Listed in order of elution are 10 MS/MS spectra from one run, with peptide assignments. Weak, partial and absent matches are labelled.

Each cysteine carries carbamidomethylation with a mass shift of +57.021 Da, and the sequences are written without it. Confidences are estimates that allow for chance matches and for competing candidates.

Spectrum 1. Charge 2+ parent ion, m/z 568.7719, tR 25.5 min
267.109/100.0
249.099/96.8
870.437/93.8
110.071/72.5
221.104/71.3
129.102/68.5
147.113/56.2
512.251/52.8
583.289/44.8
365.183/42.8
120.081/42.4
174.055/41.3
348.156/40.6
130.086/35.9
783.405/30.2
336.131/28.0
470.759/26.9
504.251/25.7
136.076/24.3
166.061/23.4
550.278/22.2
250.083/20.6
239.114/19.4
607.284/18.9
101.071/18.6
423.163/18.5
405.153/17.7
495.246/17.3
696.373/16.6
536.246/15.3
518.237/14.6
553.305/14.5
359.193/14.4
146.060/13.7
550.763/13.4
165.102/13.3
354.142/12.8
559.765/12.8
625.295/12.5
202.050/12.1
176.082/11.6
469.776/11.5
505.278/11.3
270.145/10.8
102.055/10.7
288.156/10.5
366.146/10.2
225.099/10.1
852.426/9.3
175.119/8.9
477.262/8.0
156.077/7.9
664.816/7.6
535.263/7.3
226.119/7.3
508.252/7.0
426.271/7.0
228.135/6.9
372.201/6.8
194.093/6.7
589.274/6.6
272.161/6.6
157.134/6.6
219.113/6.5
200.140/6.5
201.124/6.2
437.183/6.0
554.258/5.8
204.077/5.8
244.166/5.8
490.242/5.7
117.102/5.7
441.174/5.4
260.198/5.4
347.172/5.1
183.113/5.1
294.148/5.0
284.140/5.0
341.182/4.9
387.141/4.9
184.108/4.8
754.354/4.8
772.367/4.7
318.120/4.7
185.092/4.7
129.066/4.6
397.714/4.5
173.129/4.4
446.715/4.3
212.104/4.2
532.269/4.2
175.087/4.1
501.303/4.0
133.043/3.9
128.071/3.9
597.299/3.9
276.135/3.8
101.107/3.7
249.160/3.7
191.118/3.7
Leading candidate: EHSSLAFW(+31.99)K
Assignment confidence: fairly confident
Monoisotopic mass: 1135.5298 Da
Peak labels: 147.113 = y_1+ +K, 365.183 = y_2+ +W(+31.99), 512.251 = y_3+ +F, 583.289 = y_4+ +A, 696.373 = y_5+ +L, 783.405 = y_6+ +S, 870.437 = y_7+ +S, 504.251 = y_8++ +H, 267.109 = b_2+ +EH, 354.142 = b_3+ +S, 441.174 = b_4+ +S, 554.258 = b_5+ +L, 625.295 = b_6+ +A, 772.367 = b_7+ +F, 129.102 = y_1-H2O+, 130.086 = y_1-NH3+, 347.172 = y_2-H2O+, 348.156 = y_2-NH3+, 852.426 = y_7-H2O+, 495.246 = y_8-H2O++, 249.099 = b_2-H2O+, 336.131 = b_3-H2O+, 423.163 = b_4-H2O+, 536.246 = b_5-H2O+, 607.284 = b_6-H2O+, 754.354 = b_7-H2O+, 102.055 = a_1+, 239.114 = a_2+, 597.299 = a_6+, 559.765 = parent-H2O++, 173.129 = int. SL-CO, 183.113 = int. SL-H2O, 191.118 = int. AF-CO, 201.124 = int. SL, 219.113 = int. AF, 225.099 = int. HS, 270.145 = int. SSL-H2O, 272.161 = int. SLA, 288.156 = int. SSL, 359.193 = int. SSLA, 366.146 = int. FW(+31.99), 437.183 = int. AFW(+31.99), 101.107 = imm(K), 110.071 = imm(H), 120.081 = imm(F)

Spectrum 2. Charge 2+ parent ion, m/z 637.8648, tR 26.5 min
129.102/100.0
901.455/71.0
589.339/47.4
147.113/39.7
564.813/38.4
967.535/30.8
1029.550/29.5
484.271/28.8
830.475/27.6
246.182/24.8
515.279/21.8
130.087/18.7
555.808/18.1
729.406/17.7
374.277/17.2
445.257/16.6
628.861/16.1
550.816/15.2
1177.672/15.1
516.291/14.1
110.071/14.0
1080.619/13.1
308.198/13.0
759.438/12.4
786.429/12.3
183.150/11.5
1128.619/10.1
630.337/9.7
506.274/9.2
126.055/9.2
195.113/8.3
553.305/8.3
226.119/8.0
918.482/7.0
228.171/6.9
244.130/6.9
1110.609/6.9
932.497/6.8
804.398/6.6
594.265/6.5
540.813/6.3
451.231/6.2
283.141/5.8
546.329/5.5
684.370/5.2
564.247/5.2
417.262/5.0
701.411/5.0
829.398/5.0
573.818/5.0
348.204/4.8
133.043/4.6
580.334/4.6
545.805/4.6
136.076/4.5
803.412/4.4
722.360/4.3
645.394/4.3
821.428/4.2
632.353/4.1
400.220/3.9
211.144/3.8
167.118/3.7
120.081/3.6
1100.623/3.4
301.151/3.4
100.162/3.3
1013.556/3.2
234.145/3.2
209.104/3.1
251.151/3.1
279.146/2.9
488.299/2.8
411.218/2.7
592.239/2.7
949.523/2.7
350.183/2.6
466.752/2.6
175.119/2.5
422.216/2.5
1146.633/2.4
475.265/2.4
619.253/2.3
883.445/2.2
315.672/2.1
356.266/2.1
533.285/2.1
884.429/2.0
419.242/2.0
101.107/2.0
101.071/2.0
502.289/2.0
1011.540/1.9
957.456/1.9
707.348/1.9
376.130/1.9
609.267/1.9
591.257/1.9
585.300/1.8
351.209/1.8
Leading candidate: PPIHANVGDKVK
Assignment confidence: confident
Monoisotopic mass: 1273.7143 Da
Protein's organism: Mus musculus
Peak labels: 147.113 = y_1+ +K, 246.182 = y_2+ +V, 374.277 = y_3+ +K, 546.329 = y_5+ +GD, 645.394 = y_6+ +V, 759.438 = y_7+ +N, 830.475 = y_8+ +A, 967.535 = y_9+ +H, 484.271 = y_9++, 1080.619 = y_10+ +I, 540.813 = y_10++, 1177.672 = y_11+ +P, 589.339 = y_11++, 195.113 = b_2+ +PP, 308.198 = b_3+ +I, 445.257 = b_4+ +H, 516.291 = b_5+ +A, 630.337 = b_6+ +N, 315.672 = b_6++, 729.406 = b_7+ +V, 786.429 = b_8+ +G, 901.455 = b_9+ +D, 451.231 = b_9++, 1029.550 = b_10+ +K, 515.279 = b_10++, 1128.619 = b_11+ +V, 564.813 = b_11++, 129.102 = y_1-H2O+, 130.087 = y_1-NH3+, 228.171 = y_2-H2O+, 356.266 = y_3-H2O+, 949.523 = y_9-H2O+, 475.265 = y_9-H2O++, 580.334 = y_11-H2O++, 883.445 = b_9-H2O+, 884.429 = b_9-NH3+, 1011.540 = b_10-H2O+, 506.274 = b_10-H2O++, 1110.609 = b_11-H2O+, 555.808 = b_11-H2O++, 167.118 = a_2+, 417.262 = a_4+, 488.299 = a_5+, 701.411 = a_7+, 1100.623 = a_11+, 628.861 = parent-H2O++, 183.150 = int. PI-CO, 209.104 = int. HA, 211.144 = int. PI, 244.130 = int. DK, 251.151 = int. IH, 301.151 = int. GDK, 348.204 = int. PIH, 400.220 = int. VGDK, 419.242 = int. PIHA, 422.216 = int. HANV, 533.285 = int. PIHAN, 632.353 = int. PIHANV, 101.107 = imm(K), 110.071 = imm(H)

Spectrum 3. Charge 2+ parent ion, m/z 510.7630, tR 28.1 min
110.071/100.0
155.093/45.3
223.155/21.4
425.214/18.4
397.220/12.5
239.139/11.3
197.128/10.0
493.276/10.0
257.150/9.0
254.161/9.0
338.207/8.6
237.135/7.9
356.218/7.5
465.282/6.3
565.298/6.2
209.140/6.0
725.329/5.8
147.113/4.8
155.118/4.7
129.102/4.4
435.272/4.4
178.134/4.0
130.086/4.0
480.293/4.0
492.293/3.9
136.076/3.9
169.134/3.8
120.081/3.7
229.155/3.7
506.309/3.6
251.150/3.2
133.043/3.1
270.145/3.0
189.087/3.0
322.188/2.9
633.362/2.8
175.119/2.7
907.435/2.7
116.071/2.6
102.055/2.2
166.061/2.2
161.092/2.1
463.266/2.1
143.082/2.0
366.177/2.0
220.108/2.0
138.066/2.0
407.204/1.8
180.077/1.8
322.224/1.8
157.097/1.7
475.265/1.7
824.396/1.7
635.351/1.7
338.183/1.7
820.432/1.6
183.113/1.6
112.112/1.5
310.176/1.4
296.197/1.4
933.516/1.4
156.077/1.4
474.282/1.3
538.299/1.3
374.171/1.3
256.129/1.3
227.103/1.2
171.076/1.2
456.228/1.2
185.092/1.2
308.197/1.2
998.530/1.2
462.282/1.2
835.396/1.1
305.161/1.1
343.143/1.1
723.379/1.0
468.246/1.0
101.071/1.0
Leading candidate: (+26.02)-IGVCPSAYK
Assignment confidence: doubtful
Peak labels: 147.113 = y_1+ +K, 310.176 = y_2+ +Y, 468.246 = y_4+ +SA, 565.298 = y_5+ +P, 725.329 = y_6+ +C, 824.396 = y_7+ +V, 197.128 = b_2+ +(+26.02)-IG, 296.197 = b_3+ +V, 456.228 = b_4+ +C, 129.102 = y_1-H2O+, 130.086 = y_1-NH3+, 112.112 = a_1+, 169.134 = a_2+, 133.043 = imm(C(cam)), 136.076 = imm(Y)

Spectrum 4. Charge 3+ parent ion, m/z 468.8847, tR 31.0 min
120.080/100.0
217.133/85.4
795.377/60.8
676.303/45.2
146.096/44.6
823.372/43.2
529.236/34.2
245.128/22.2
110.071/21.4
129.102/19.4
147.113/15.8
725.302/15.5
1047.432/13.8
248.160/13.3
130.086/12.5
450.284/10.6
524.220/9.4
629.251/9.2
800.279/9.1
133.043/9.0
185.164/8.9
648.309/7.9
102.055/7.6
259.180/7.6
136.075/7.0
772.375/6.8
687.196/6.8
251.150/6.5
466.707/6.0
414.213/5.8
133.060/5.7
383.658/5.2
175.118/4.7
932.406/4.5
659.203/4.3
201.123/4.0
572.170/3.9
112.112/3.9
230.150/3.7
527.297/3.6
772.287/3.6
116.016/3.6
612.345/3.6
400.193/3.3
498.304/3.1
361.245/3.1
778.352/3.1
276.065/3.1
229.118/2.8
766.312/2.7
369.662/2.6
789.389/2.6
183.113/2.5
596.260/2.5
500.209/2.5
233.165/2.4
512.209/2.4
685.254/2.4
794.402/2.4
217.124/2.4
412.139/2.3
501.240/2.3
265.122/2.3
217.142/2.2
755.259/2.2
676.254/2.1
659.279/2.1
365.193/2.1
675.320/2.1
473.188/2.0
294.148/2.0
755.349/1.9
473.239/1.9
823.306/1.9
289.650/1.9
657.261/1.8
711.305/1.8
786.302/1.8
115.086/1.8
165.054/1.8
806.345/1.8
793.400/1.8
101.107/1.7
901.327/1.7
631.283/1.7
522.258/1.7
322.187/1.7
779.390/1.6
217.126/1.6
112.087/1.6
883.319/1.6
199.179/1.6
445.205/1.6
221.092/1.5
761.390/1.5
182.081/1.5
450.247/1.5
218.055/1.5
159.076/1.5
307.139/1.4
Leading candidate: (+26.02)-AFIDCCNHITK
Assignment confidence: leaning
Peak labels: 147.113 = y_1+ +K, 248.160 = y_2+ +T, 361.245 = y_3+ +I, 498.304 = y_4+ +H, 612.345 = y_5+ +N, 772.375 = y_6+ +C, 932.406 = y_7+ +C, 466.707 = y_7++, 1047.432 = y_8+ +D, 524.220 = y_8++, 245.128 = b_2+ +(+26.02)-AF, 473.239 = b_4+ +ID, 129.102 = y_1-H2O+, 130.086 = y_1-NH3+, 230.150 = y_2-H2O+, 755.349 = y_6-NH3+, 217.133 = a_2+, 365.193 = int. NHI, 412.139 = int. CNH, 572.170 = int. CCNH, 101.107 = imm(K), 110.071 = imm(H), 120.080 = imm(F), 133.043 = imm(C(cam))

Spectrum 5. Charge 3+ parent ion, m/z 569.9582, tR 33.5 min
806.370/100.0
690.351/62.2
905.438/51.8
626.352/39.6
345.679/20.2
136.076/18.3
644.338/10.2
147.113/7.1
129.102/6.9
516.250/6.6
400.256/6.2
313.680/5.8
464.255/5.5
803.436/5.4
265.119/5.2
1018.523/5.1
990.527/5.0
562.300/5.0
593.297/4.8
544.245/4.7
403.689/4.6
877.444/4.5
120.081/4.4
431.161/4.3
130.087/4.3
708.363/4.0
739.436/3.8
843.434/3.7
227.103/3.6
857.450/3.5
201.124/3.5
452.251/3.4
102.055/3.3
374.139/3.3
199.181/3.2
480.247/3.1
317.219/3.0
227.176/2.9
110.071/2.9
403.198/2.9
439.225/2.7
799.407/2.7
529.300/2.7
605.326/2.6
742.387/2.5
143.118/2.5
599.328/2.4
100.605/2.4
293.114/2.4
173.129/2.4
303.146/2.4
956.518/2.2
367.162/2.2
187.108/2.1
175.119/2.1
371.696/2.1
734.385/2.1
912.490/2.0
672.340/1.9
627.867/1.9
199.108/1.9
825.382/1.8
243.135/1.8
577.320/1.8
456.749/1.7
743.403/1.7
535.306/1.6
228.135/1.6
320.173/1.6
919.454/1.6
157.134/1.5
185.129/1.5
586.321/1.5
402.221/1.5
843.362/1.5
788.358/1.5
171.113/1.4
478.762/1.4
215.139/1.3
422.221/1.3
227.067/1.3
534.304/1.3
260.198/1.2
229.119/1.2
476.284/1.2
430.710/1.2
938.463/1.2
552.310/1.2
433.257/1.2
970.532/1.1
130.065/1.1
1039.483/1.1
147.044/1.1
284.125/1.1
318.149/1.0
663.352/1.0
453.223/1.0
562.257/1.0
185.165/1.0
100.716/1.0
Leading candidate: YRLEEDVLPEM(+15.99)GIK
Assignment confidence: confident
Monoisotopic mass: 1706.8549 Da
Protein's organism: Mus musculus
Peak labels: 147.113 = y_1+ +K, 260.198 = y_2+ +I, 317.219 = y_3+ +G, 464.255 = y_4+ +M(+15.99), 593.297 = y_5+ +E, 690.351 = y_6+ +P, 345.679 = y_6++, 803.436 = y_7+ +L, 402.221 = y_7++, 320.173 = b_2+ +YR, 433.257 = b_3+ +L, 562.300 = b_4+ +E, 806.370 = b_6+ +ED, 403.689 = b_6++, 905.438 = b_7+ +V, 453.223 = b_7++, 1018.523 = b_8+ +L, 129.102 = y_1-H2O+, 130.087 = y_1-NH3+, 400.256 = y_4-CH4SO+, 529.300 = y_5-CH4SO+, 626.352 = y_6-CH4SO+, 672.340 = y_6-H2O+, 313.680 = y_6-CH4SO++, 739.436 = y_7-CH4SO+, 303.146 = b_2-NH3+, 788.358 = b_6-H2O+, 534.304 = a_4+, 877.444 = a_7+, 990.527 = a_8+, 143.118 = int. GI-CO, 171.113 = int. GI, 199.108 = int. PE-CO, 215.139 = int. LE-CO, 227.103 = int. PE, 243.135 = int. LE, 318.149 = int. M(+15.99)GI, 374.139 = int. PEM(+15.99), 431.161 = int. PEM(+15.99)G, 544.245 = int. PEM(+15.99)GI, 102.055 = imm(E), 136.076 = imm(Y)

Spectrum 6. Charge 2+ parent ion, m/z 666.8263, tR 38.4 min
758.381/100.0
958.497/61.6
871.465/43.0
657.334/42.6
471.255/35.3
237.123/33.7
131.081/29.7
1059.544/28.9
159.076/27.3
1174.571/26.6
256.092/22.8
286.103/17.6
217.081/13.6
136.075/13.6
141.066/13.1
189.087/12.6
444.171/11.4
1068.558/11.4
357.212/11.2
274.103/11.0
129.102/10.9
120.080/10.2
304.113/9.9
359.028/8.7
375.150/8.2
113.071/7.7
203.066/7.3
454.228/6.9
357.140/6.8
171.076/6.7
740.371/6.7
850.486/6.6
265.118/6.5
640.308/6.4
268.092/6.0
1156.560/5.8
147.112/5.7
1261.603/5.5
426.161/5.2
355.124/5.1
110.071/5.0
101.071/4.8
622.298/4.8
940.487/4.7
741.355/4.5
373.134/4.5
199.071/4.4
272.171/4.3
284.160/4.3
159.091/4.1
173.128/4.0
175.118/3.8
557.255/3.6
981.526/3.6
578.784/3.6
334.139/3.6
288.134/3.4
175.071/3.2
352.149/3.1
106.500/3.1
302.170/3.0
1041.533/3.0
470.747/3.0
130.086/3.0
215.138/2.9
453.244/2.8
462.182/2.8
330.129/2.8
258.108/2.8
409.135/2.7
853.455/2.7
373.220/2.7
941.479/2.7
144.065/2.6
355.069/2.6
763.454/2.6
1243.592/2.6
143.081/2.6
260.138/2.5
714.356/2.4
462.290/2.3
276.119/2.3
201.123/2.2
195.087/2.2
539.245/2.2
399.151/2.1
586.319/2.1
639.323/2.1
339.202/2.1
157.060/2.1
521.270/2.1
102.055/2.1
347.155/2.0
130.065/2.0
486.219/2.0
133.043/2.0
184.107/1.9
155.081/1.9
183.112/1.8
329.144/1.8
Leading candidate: ASDTSITWNN(-17.03)LK
Assignment confidence: leaning
Alternatives: ASDTSITWN(-17.03)NLK (doubtful)
Peak labels for the first candidate: 147.112 = y_1+ +K, 357.212 = y_3+ +N(-17.03)L, 471.255 = y_4+ +N, 657.334 = y_5+ +W, 758.381 = y_6+ +T, 871.465 = y_7+ +I, 958.497 = y_8+ +S, 1059.544 = y_9+ +T, 1174.571 = y_10+ +D, 1261.603 = y_11+ +S, 159.076 = b_2+ +AS, 274.103 = b_3+ +D, 375.150 = b_4+ +T, 462.182 = b_5+ +S, 129.102 = y_1-H2O+, 130.086 = y_1-NH3+, 339.202 = y_3-H2O+, 453.244 = y_4-H2O+, 454.228 = y_4-NH3+, 640.308 = y_5-NH3+, 740.371 = y_6-H2O+, 741.355 = y_6-NH3+, 853.455 = y_7-H2O+, 940.487 = y_8-H2O+, 941.479 = y_8-NH3+, 470.747 = y_8-H2O++, 1041.533 = y_9-H2O+, 521.270 = y_9-H2O++, 1156.560 = y_10-H2O+, 578.784 = y_10-H2O++, 1243.592 = y_11-H2O+, 622.298 = y_11-H2O++, 141.066 = b_2-H2O+, 256.092 = b_3-H2O+, 357.140 = b_4-H2O+, 444.171 = b_5-H2O+, 557.255 = b_6-H2O+, 131.081 = a_2+, 347.155 = a_4+, 171.076 = int. TS-H2O, 173.128 = int. SI-CO, 175.071 = int. SD-CO, 183.112 = int. SI-H2O, 189.087 = int. TS, 199.071 = int. DT-H2O, 201.123 = int. SI, 203.066 = int. SD, 215.138 = int. IT, 217.081 = int. DT, 260.138 = int. TW-CO, 284.160 = int. TSI-H2O, 286.103 = int. SDT-H2O, 288.134 = int. TW, 302.170 = int. TSI, 304.113 = int. SDT, 159.091 = imm(W)

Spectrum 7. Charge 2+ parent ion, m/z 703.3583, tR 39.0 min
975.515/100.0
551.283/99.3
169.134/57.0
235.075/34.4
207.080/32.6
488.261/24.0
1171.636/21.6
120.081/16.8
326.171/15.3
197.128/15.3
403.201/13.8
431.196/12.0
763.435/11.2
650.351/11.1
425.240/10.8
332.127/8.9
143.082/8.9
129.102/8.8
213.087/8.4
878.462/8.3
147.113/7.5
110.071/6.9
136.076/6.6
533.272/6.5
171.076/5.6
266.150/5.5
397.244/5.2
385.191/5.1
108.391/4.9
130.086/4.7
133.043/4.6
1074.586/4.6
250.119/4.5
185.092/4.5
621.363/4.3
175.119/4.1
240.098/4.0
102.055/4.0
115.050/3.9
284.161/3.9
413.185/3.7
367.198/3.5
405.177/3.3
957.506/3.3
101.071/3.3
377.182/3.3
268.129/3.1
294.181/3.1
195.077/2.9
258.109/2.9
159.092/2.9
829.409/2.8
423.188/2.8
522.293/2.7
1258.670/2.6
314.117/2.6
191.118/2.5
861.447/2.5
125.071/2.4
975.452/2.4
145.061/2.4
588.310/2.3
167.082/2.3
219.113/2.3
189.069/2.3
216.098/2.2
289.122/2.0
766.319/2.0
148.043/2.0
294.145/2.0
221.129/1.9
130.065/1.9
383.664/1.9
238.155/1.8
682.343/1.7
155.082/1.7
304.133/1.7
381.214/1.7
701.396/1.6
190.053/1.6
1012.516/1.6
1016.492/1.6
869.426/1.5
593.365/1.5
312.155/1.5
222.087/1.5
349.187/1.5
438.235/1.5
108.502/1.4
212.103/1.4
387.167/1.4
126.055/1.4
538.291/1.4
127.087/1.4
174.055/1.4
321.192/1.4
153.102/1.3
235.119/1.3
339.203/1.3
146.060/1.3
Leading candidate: M(+15.99)SPVPDLVP(+15.99)GSFK
Assignment confidence: fairly confident
Monoisotopic mass: 1404.6959 Da
Peak labels: 147.113 = y_1+ +K, 294.181 = y_2+ +F, 381.214 = y_3+ +S, 438.235 = y_4+ +G, 551.283 = y_5+ +P(+15.99), 650.351 = y_6+ +V, 763.435 = y_7+ +L, 878.462 = y_8+ +D, 975.515 = y_9+ +P, 488.261 = y_9++, 1074.586 = y_10+ +V, 1171.636 = y_11+ +P, 1258.670 = y_12+ +S, 235.075 = b_2+ +M(+15.99)S, 332.127 = b_3+ +P, 431.196 = b_4+ +V, 129.102 = y_1-H2O+, 130.086 = y_1-NH3+, 533.272 = y_5-H2O+, 957.506 = y_9-H2O+, 171.076 = b_2-CH4SO+, 268.129 = b_3-CH4SO+, 314.117 = b_3-H2O+, 367.198 = b_4-CH4SO+, 413.185 = b_4-H2O+, 207.080 = a_2+, 304.133 = a_3+, 403.201 = a_4+, 145.061 = int. GS, 167.082 = int. SP-H2O, 169.134 = int. PV-CO, 185.092 = int. SP, 197.128 = int. PV, 213.087 = int. PD, 240.098 = int. P(+15.99)GS-H2O, 258.109 = int. P(+15.99)GS, 266.150 = int. SPV-H2O, 284.161 = int. SPV, 312.155 = int. VPD, 326.171 = int. PDL, 405.177 = int. P(+15.99)GSF, 425.240 = int. VPDL, 522.293 = int. PVPDL, 538.291 = int. PDLVP(+15.99), 621.363 = int. PVPDLV, 120.081 = imm(F)

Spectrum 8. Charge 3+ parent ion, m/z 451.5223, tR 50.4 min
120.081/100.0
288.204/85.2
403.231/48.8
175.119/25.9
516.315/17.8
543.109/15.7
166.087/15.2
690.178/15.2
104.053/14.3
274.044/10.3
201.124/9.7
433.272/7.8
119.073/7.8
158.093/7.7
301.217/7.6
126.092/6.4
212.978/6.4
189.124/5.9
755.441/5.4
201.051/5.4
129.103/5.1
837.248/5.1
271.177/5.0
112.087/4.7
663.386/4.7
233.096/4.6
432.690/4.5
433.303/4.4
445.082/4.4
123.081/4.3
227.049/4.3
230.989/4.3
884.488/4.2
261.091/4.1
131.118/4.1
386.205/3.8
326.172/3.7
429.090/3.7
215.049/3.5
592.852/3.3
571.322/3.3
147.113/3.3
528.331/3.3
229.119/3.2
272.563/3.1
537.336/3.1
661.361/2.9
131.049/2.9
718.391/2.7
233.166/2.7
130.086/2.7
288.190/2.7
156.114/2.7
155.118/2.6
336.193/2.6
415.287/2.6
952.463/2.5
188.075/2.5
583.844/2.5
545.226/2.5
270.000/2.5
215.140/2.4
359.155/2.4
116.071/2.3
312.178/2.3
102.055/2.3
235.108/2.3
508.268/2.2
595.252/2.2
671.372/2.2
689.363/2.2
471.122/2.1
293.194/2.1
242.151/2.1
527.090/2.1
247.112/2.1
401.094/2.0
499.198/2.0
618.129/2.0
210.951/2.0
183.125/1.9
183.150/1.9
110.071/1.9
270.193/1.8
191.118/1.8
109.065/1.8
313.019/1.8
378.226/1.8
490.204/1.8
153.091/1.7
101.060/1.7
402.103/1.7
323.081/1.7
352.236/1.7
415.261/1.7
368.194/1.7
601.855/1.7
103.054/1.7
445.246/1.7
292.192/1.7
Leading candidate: VM(+15.99)QDFFIDLR plus an iron(III) ion in place of three protons (+52.911 Da), site not determined
Assignment confidence: fairly confident
Peak labels: 175.119 = y_1+ +R, 288.204 = y_2+ +L, 403.231 = y_3+ +D, 516.315 = y_4+ +I, 663.386 = y_5+ +F, 247.112 = b_2+ +VM(+15.99), 543.109 = b_4+ +QD(+52.91), 690.178 = b_5+ +F, 837.248 = b_6+ +F, 158.093 = y_1-NH3+, 270.193 = y_2-H2O+, 271.177 = y_2-NH3+, 386.205 = y_3-NH3+, 201.124 = int. ID-CO, 229.119 = int. ID, 104.053 = imm(M), 112.087 = imm(R-NH3), 120.081 = imm(F)

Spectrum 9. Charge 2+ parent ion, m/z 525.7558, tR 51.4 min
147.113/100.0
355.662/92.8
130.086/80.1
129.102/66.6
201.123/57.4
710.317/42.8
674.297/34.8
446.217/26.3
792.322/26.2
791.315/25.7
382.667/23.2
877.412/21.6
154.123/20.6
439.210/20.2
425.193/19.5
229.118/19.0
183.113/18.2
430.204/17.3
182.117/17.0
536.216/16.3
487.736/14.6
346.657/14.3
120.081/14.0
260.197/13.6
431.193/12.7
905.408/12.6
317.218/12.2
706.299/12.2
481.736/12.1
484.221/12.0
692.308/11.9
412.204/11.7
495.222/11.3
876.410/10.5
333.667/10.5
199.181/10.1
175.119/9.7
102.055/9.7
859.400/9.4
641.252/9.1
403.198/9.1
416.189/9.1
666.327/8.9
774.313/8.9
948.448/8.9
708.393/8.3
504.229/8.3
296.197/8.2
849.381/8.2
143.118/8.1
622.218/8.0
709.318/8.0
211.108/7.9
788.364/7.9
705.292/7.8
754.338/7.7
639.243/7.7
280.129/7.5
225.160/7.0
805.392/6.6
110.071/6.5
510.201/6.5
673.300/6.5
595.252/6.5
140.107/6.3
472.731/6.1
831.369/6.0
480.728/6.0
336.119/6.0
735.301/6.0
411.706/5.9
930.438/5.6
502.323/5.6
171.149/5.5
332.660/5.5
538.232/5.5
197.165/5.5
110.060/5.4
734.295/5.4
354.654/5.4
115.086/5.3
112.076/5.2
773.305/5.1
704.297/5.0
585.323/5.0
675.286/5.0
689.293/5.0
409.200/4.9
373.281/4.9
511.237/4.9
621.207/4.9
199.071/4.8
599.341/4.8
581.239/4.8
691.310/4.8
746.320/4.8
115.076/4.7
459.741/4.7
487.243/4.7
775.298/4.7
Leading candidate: DILPELGIK with an iron(III) ion in place of three protons (+52.911 Da) (unlocalised)
Assignment confidence: fairly confident
Peak labels: 147.113 = y_1+ +K, 260.197 = y_2+ +I, 317.218 = y_3+ +G, 229.118 = b_2+ +DI, 621.207 = b_5+ +LPE(+52.91), 734.295 = b_6+ +L, 791.315 = b_7+ +G, 129.102 = y_1-H2O+, 130.086 = y_1-NH3+, 211.108 = b_2-H2O+, 773.305 = b_7-H2O+, 201.123 = a_2+, 706.299 = a_6+, 792.322 = b_7+ iso1

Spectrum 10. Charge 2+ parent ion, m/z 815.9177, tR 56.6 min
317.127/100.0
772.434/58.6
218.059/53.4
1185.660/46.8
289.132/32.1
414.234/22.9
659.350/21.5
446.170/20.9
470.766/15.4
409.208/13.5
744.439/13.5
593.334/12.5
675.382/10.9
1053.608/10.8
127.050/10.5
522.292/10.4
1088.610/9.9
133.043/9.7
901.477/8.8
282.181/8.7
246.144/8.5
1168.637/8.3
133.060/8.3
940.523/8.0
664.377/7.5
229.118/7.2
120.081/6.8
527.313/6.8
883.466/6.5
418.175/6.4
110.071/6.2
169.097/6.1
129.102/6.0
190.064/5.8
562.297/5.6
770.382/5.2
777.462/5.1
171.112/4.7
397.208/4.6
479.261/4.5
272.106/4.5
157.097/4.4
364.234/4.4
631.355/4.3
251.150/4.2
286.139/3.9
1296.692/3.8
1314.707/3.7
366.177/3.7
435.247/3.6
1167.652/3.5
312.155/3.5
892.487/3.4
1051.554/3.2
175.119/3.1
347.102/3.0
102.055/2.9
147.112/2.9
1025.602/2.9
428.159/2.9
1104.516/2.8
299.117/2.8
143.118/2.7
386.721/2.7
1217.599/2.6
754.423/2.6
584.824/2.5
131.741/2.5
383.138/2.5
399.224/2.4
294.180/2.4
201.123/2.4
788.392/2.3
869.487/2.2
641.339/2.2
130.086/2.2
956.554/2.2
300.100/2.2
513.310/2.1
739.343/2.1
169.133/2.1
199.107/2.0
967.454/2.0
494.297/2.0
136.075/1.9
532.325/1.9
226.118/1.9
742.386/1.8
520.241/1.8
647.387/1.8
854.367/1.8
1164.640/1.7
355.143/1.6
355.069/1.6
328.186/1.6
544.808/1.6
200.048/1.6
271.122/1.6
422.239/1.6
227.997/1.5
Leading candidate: CGVEPPVDIHLPALN
Assignment confidence: confident
Monoisotopic mass: 1629.8185 Da
Protein's organism: Mus musculus
Peak labels: 133.060 = y_1+ +N, 246.144 = y_2+ +L, 414.234 = y_4+ +PA, 527.313 = y_5+ +L, 664.377 = y_6+ +H, 777.462 = y_7+ +I, 892.487 = y_8+ +D, 1088.610 = y_10+ +PV, 544.808 = y_10++, 1185.660 = y_11+ +P, 593.334 = y_11++, 1314.707 = y_12+ +E, 218.059 = b_2+ +CG, 317.127 = b_3+ +V, 446.170 = b_4+ +E, 739.343 = b_7+ +PPV, 854.367 = b_8+ +D, 967.454 = b_9+ +I, 1104.516 = b_10+ +H, 1217.599 = b_11+ +L, 229.118 = y_2-NH3+, 397.208 = y_4-NH3+, 1167.652 = y_11-H2O+, 1168.637 = y_11-NH3+, 584.824 = y_11-NH3++, 1296.692 = y_12-H2O+, 200.048 = b_2-H2O+, 299.117 = b_3-H2O+, 428.159 = b_4-H2O+, 133.043 = a_1+, 190.064 = a_2+, 289.132 = a_3+, 418.175 = a_4+, 129.102 = int. GV-CO, 157.097 = int. GV, 169.097 = int. PA, 251.150 = int. IH, 282.181 = int. LPA, 286.139 = int. GVE, 294.180 = int. PPV, 312.155 = int. PVD, 328.186 = int. VDI, 364.234 = int. IHL, 366.177 = int. DIH, 409.208 = int. PPVD, 479.261 = int. DIHL, 522.292 = int. PPVDI, 562.297 = int. PVDIH, 659.350 = int. PPVDIH, 675.382 = int. PVDIHL, 102.055 = imm(E), 110.071 = imm(H)

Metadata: Material from Mus musculus was analysed. Sample details: material: blood plasma. enzyme=trypsin. Fragmentation was done with HCD.